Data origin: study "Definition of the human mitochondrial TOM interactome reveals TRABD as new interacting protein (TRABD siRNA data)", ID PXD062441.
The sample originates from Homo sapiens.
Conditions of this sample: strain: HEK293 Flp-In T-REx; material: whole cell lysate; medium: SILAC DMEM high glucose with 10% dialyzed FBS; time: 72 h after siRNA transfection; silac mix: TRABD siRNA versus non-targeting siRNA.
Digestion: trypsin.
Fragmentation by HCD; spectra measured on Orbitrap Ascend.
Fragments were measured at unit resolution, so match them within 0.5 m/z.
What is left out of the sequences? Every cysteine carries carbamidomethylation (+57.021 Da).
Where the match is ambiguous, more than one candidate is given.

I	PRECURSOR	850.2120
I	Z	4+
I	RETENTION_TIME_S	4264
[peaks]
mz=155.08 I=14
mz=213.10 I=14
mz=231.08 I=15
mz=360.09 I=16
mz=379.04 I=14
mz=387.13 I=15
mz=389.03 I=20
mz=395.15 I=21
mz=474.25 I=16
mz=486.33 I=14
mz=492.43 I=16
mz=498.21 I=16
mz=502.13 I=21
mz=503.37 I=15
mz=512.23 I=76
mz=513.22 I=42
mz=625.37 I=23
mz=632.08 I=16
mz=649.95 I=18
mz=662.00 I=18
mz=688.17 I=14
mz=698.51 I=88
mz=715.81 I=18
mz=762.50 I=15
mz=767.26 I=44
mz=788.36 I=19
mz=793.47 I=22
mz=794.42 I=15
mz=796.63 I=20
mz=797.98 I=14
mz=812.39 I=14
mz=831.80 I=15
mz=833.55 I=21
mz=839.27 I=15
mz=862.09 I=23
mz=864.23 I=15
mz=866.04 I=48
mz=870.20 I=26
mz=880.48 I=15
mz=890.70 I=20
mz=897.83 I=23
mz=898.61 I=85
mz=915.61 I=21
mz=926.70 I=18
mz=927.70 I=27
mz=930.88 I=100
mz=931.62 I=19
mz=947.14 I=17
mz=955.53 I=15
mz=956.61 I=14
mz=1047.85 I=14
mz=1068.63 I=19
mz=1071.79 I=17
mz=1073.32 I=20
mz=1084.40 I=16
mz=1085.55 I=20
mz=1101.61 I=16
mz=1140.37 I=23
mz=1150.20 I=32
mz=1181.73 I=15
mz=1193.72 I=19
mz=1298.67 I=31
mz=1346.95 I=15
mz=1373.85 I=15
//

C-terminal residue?
K (lysine).

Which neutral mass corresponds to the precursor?
That works out to 3396.819 Da: (m/z − 1.00728) × 4.

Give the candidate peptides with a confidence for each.
FTFPDPPPLSPPVLGLHGVTFGYQGQK[+8.0142]PLFK[+8.0142]
Chance of being right: 0.99

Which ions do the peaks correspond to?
{"155.08": "y(1)", "231.08": "b(2)-H2O", "389.03": "y(6) 2+", "512.23": "y(4)", "767.26": "y(21) 3+", "793.47": "y(14) 2+", "833.55": "y(7)", "862.09": "y(15) 2+", "926.70": "b(18)-H2O 2+", "930.88": "y(26) 3+", "947.14": "y(17) 2+", "1084.40": "y(30) 3+", "1101.61": "y(20) 2+", "1150.20": "y(21) 2+", "1181.73": "y(10)", "1193.72": "y(22) 2+", "1298.67": "y(24) 2+"}

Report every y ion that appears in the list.
y1, y4, y6, y7, y10, y14, y15, y17, y20, y21, y22, y24, y26 and y30.

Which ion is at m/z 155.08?
What appears at m/z 155.08 is y(1), namely the last residue (K), charge 1+.